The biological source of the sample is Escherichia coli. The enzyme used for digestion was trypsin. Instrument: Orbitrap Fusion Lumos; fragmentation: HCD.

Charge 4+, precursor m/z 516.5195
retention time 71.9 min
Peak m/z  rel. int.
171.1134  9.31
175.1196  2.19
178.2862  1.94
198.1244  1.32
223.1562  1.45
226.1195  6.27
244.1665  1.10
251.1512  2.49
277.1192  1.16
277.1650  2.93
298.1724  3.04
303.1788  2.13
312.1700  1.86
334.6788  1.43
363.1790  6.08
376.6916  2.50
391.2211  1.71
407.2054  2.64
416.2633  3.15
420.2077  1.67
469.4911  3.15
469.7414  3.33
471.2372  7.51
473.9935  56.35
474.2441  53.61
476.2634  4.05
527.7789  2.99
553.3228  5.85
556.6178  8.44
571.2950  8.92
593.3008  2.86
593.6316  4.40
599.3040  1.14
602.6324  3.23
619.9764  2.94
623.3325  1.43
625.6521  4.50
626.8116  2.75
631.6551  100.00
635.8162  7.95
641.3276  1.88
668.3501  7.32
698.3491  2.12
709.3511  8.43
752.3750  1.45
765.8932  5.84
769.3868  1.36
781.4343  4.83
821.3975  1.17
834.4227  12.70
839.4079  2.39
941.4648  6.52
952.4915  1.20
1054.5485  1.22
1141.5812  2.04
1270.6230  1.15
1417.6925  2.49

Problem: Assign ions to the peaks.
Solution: {"175.1196": "y1 +R", "303.1788": "y2 +Q", "416.2633": "y3 +L", "553.3228": "y4 +H", "277.1650": "y4^2", "668.3501": "y5 +D", "334.6788": "y5^2", "781.4343": "y6 +I", "391.2211": "y6^2", "941.4648": "y7 +C[+57.0215]", "471.2372": "y7^2", "1054.5485": "y8 +L", "527.7789": "y8^2", "1141.5812": "y9 +S", "571.2950": "y9^2", "1270.6230": "y10 +E", "635.8162": "y10^2", "1417.6925": "y11 +F", "709.3511": "y11^2", "765.8932": "y12^2 +L", "834.4227": "y13^2 +H", "556.6178": "y13^3", "599.3040": "y14^3 +Q", "631.6551": "y15^3 +P", "473.9935": "y15^4", "171.1134": "b2 +GL", "626.8116": "y10-H2O^2", "198.1244": "int PQ-CO", "223.1562": "int HL-CO", "226.1195": "int PQ", "251.1512": "int HL", "277.1192": "int FE", "363.1790": "int PQH", "476.2634": "int LPQH", "623.3325": "int PQHLF", "752.3750": "int PQHLFE", "474.2441": "y15^4 iso1"}

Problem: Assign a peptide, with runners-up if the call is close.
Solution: GLPQHLFESLC[+57.0215]IDHLQR
Est. probability: 99%